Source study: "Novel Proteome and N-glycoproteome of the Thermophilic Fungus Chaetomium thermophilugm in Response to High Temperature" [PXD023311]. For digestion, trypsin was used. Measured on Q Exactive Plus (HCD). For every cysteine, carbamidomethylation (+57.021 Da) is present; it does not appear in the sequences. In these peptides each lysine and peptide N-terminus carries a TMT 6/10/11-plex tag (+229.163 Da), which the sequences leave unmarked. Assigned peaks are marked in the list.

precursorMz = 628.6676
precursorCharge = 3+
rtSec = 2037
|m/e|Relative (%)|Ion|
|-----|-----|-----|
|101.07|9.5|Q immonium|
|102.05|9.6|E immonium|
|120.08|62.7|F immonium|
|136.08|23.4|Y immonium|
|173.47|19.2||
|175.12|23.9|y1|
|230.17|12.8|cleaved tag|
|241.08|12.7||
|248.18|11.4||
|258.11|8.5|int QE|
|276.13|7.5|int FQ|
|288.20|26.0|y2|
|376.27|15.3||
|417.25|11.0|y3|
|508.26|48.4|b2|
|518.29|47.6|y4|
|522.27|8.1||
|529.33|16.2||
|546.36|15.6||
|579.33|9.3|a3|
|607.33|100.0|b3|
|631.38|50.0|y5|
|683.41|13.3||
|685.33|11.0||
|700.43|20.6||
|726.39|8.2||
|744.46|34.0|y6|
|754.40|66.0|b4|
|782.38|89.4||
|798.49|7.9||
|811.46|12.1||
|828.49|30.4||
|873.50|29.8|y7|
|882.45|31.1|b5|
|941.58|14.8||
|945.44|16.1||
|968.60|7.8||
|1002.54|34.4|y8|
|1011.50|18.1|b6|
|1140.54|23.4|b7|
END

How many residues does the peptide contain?
13 residues.

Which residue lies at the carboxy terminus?
R, arginine.

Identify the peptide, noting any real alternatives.
- YDVFQEELLTELR [confident, 99%]

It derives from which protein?
DUF155 domain-containing protein (CTHT_0016290, G0S280, Chaetomium thermophilum), residues 413 to 425.

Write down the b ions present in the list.
b2, b3, b4, b5, b6 and b7.